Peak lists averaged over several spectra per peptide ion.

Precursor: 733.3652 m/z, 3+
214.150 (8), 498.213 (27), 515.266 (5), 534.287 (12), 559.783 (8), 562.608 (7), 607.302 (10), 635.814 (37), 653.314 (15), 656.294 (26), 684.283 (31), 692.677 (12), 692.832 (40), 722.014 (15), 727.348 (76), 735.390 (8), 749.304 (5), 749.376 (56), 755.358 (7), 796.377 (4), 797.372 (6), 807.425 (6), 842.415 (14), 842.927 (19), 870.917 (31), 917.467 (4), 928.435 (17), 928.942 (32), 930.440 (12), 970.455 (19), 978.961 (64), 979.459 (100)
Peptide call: QITDGWLNGPYC(+57.02)RPAILHS (confidence 0.90)
Mods: carbamidomethylation on C12; Chemical formula: C98H148N28O28S; Bond coverage: 7 of 18; Order not shown by the fragments: Q1-I2, T3-D4, P10-S19
Peak assignments:
a2	214.150
b5-17	498.213
y10^2+	607.302
y11^2+	635.814
b6-17	684.283
y12^2+	692.832
parent-18^3+	727.348
y13^2+	749.376
b7-17	797.372
y14^2+	842.415
y14^2+ 13C	842.927
y15^2+	870.917
b8	928.435
y17-17^2+	970.455
y17^2+	978.961
y17^2+ 13C	979.459

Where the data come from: Taxon: Zea mays. These are CID spectra.